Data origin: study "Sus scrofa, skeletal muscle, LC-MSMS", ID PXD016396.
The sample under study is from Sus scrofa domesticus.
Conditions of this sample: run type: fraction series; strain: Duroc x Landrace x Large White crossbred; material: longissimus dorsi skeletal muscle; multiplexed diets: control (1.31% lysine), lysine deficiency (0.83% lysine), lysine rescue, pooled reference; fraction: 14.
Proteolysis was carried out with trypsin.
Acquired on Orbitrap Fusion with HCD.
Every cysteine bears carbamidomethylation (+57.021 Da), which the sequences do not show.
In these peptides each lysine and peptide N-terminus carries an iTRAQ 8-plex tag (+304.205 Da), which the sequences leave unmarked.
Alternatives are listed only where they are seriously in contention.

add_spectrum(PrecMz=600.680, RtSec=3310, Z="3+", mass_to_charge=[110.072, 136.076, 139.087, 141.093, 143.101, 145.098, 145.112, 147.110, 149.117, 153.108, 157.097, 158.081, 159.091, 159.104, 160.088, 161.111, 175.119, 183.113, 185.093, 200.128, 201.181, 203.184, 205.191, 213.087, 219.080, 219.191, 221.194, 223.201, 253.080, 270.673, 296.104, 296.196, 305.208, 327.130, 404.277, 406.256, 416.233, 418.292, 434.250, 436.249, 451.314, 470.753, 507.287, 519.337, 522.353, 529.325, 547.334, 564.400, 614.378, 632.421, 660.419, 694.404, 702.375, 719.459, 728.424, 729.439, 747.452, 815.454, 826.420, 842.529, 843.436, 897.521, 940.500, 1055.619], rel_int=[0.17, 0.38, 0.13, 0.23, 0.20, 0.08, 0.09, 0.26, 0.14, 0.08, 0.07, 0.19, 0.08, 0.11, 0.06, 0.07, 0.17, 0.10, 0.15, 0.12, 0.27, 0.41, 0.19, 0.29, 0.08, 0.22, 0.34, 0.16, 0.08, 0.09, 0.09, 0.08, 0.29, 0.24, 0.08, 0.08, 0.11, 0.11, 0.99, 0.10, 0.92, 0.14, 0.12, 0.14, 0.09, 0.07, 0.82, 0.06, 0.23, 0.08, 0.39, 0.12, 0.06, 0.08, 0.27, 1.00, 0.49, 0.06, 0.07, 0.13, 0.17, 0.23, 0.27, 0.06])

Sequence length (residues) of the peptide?
10 residues in total.

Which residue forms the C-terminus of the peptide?
Lysine, i.e. K.

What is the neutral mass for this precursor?
1799.018 Da, from (m/z − 1.00728) × 3.

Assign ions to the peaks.
451.314: y1
614.378: y2
728.424: y3
843.436: y4
940.500: y5
470.753: y5++
434.250: b1
547.334: b2
660.419: b3
747.452: b4
826.420: y4-NH3
529.325: b2-H2O
729.439: b4-H2O
842.529: b5-H2O
406.256: a1
519.337: a2
632.421: a3
719.459: a4
185.093: internal-PD-CO
213.087: internal-PD
327.130: internal-PDN
136.076: imm. Y

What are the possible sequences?
ELLSIPDNYK (very high)

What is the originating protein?
Phosphoserine aminotransferase (A0A480X8D9), residues 85 to 94 (other genes whose proteins hold it: 2).

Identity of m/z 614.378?
The ion at m/z 614.378 is y2, corresponding to the last 2 residues (YK), charge 1+.